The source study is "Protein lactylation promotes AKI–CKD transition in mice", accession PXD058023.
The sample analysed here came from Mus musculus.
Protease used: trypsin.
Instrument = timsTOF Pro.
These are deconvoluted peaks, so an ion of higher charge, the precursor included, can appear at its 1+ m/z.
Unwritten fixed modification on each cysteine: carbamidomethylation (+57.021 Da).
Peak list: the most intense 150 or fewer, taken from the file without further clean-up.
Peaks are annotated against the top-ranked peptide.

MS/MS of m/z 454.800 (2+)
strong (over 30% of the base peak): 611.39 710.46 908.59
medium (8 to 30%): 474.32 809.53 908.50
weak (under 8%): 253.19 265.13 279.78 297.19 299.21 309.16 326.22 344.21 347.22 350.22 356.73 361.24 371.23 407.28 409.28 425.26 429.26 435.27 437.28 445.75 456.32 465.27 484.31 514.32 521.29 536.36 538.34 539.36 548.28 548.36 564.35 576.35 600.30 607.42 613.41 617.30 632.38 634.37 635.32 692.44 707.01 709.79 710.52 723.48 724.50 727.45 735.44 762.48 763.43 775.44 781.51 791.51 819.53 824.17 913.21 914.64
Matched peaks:
908.59 → prec
710.46 → y(5)
611.39 → y(4)
809.53 → y(6)
474.32 → y(3)
762.48 → b(6)
361.24 → y(2)
350.22 → internal-VHL
435.27 → b(4)
407.28 → a(4)
347.22 → y(5)-17^2
548.36 → b(5)
Rank 1: VVVHLK(+86.04)K
Match probability: 0.90
Modified residues: hydroxyisobutyrylation on K6; Formula: C43H77N11O10; Intensity explained: 75%; Backbone bonds with an ion: 6 of 6; Source protein: Dipeptidyl peptidase 1 (Ctsc, P97821); Neutral mass: 907.585 Da; Order not fixed by the main ion series: none